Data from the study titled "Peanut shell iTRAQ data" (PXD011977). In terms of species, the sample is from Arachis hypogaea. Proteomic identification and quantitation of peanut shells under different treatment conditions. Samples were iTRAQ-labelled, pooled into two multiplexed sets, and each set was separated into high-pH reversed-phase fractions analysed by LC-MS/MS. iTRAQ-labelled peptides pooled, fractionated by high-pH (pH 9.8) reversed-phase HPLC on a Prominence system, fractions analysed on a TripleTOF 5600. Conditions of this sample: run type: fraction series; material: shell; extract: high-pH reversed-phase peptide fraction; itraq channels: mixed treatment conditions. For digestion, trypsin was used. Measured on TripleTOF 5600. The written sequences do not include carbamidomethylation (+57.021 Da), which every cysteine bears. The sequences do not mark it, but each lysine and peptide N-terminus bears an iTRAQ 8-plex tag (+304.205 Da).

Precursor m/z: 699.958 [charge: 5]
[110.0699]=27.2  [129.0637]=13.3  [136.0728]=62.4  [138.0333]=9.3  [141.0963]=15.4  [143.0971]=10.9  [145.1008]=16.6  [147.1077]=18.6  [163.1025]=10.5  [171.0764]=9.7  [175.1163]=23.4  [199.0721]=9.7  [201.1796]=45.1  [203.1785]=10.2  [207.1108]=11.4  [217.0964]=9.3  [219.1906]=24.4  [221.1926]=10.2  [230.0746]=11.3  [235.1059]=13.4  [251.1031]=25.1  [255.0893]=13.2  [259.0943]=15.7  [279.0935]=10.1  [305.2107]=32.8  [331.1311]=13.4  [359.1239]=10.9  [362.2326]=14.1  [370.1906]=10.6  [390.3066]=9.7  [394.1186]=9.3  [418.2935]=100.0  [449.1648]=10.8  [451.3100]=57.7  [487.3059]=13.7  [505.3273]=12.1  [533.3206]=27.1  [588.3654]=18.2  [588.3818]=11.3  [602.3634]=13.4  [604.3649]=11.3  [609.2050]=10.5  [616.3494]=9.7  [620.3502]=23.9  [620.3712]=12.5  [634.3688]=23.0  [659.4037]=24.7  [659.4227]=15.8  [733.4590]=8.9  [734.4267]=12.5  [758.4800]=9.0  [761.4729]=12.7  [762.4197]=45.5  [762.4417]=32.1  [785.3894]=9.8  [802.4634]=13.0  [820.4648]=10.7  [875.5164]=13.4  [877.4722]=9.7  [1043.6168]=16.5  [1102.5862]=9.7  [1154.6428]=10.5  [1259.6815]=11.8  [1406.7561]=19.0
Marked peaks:
m/z 451.3100: y1 +K
m/z 588.3818: y2 +H
m/z 659.4227: y3 +A
m/z 758.4800: y4 +V
m/z 1043.6168: y7 +N(+0.98)GL
m/z 1259.6815: y9 +SE
m/z 1406.7561: y10 +F
m/z 418.2935: b1 +I
m/z 505.3273: b2 +S
m/z 634.3688: b3 +E
m/z 762.4197: b4 +Q
m/z 875.5164: b5 +L
m/z 1154.6428: y8-H2O
m/z 616.3494: b3-H2O
m/z 1102.5862: b8-H2O
m/z 390.3066: a1
m/z 110.0699: imm H
m/z 136.0728: imm Y
m/z 305.2107: intact tag
Peptide: ISEQLGSTVTNDYDYVFSEN(+0.98)GLVAHK
Confidence: highly likely
Mods: deamidation on N20 | Molecular formula: C141[13C]14H239N37[15N]2O52 | Explained intensity: 43%